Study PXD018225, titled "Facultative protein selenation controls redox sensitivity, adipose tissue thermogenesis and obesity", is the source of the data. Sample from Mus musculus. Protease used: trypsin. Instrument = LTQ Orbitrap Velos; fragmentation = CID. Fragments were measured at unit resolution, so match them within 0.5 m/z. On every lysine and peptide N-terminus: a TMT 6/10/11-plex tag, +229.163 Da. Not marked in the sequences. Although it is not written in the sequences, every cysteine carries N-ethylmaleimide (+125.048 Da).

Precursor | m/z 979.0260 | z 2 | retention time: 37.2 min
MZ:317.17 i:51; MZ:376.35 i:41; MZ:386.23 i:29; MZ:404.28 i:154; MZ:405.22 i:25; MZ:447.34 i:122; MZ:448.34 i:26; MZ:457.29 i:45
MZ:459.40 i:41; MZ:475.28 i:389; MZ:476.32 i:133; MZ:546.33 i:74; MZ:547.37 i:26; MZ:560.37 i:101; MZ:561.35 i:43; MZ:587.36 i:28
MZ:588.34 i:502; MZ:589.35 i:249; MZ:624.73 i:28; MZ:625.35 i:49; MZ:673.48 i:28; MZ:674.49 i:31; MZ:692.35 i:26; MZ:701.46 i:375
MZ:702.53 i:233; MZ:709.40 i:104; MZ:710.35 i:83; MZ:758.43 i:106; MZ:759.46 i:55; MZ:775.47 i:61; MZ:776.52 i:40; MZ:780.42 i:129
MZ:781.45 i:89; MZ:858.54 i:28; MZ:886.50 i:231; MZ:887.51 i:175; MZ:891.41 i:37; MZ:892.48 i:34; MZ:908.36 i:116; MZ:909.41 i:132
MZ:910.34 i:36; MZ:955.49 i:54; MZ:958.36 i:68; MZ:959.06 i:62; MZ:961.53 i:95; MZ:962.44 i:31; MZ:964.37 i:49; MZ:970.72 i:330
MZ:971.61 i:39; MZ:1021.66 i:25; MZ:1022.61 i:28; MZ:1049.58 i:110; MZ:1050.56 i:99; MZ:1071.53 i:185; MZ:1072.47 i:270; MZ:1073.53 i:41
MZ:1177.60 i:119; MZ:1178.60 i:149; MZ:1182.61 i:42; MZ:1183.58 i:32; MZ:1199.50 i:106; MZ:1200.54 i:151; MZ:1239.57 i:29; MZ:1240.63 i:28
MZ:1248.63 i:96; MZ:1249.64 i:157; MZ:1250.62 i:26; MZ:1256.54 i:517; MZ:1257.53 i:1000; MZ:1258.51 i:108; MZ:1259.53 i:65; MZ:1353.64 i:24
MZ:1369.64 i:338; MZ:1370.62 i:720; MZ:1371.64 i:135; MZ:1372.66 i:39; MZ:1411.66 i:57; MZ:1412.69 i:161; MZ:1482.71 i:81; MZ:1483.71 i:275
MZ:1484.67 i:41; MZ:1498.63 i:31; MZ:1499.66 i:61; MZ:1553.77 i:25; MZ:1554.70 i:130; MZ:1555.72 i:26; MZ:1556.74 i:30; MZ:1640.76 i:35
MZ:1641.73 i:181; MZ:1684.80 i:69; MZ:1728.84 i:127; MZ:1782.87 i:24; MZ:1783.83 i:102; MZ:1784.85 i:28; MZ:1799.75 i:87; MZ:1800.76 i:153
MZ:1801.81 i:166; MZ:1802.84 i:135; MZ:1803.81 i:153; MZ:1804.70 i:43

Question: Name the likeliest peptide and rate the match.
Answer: SSAILGQYQAYSGQVR (confident, 99%)

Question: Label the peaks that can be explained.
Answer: 317.17 is b1, 376.35 is a2, 386.23 is b2-H2O, 404.28 is b2, 405.22 is b2 isotope, 447.34 is a3, 457.29 is b3-H2O, 459.40 is y4, 475.28 is b3, 476.32 is b3 isotope, 546.33 is y5, 547.37 is y5 isotope, 560.37 is a4, 588.34 is b4, 589.35 is b4 isotope, 673.48 is a5, 692.35 is y6-NH3, 701.46 is b5, 709.40 is y6, 758.43 is b6, 759.46 is b6 isotope, 780.42 is y7, 858.54 is a7, 886.50 is b7, 891.41 is y8-NH3, 908.36 is y8, 1021.66 is a8, 1049.58 is b8, 1071.53 is y9, 1177.60 is b9, 1182.61 is y10-NH3, 1183.58 is y10-NH3 isotope, 1199.50 is y10, 1239.57 is y11-NH3, 1248.63 is b10, 1256.54 is y11, 1369.64 is y12, 1411.66 is b11, 1482.71 is y13, 1498.63 is b12, 1553.77 is y14, 1640.76 is y15, 1782.87 is b15

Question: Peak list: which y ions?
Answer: y4, y5, y6, y7, y8, y9, y10, y11, y12, y13, y14 and y15.

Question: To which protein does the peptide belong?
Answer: GDH/6PGL endoplasmic bifunctional protein (H6pd, Q8CFX1), residues 303 to 318.